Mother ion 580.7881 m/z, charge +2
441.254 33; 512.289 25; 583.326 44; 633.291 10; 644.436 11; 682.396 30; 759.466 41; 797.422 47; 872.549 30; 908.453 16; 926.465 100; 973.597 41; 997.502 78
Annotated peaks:
441.254	y3 +FFK
512.289	y4 +A
583.326	y5 +A
682.396	y6 +V
797.422	y7 +D
926.465	y8 +E
997.502	y9 +A
908.453	y8-H2O
Possible sequences: {"YAEDVAAFFK": 0.99}
Mods: none; Molecular formula: C56H77N11O16; Monoisotopic mass: 1159.5550 Da; Explained intensity: 74%; Cleavages seen: 7 of 9; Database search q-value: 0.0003; Neutral mass: 1159.562 Da; Order taken from the database: F8-K10

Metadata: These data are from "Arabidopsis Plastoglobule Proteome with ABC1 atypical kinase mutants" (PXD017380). Sampled organism(s): Arabidopsis thaliana. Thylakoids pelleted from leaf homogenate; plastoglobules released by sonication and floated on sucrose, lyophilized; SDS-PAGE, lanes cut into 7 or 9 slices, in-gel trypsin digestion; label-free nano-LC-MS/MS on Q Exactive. Conditions of this sample: strain: Col-0; time: 2.5 weeks growth; medium: soil, 16 hour photoperiod. Protein cleavage by trypsin. The instrument in this experiment was Q Exactive.